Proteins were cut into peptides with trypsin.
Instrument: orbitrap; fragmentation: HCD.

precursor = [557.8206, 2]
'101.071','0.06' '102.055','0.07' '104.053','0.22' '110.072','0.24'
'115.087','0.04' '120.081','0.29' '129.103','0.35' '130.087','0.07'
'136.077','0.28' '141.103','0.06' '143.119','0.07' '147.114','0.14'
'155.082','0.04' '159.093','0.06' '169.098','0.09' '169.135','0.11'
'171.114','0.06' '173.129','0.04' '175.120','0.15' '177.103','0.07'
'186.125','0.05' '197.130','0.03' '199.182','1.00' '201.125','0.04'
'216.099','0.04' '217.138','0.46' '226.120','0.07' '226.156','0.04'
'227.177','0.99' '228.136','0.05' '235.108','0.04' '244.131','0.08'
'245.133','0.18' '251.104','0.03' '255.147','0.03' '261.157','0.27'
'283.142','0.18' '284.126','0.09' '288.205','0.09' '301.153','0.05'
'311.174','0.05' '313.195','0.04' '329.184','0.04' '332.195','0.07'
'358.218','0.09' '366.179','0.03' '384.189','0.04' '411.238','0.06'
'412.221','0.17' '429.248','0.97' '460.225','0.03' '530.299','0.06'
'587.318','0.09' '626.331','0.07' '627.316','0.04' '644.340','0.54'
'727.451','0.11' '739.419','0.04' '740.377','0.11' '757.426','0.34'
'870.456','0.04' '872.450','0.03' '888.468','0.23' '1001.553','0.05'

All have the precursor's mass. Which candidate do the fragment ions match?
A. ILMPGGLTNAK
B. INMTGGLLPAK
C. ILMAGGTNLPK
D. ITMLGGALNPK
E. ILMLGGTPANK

Answer: E

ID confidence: almost certain
Peak annotations: 147.11 = y1; 261.16 = y2; 332.20 = y3; 429.25 = y4; 530.30 = y5; 587.32 = y6; 644.34 = y7; 757.43 = y8; 888.47 = y9; 1001.55 = y10; 227.18 = b2; 358.22 = b3; 129.10 = y1-H2O; 130.09 = y1-NH3; 244.13 = y2-NH3; 411.24 = y4-H2O; 412.22 = y4-NH3; 626.33 = y7-H2O; 627.32 = y7-NH3; 739.42 = y8-H2O; 870.46 = y9-H2O; 199.18 = a2; 141.10 = internal-PA-CO; 143.12 = internal-LG-CO; 169.10 = internal-PA; 171.11 = internal-LG; 216.10 = internal-GGT; 217.14 = internal-LM-CO; 228.14 = internal-LGG; 245.13 = internal-LM; 283.14 = internal-PAN; 329.18 = internal-LGGT; 384.19 = internal-TPAN; 104.05 = immonium M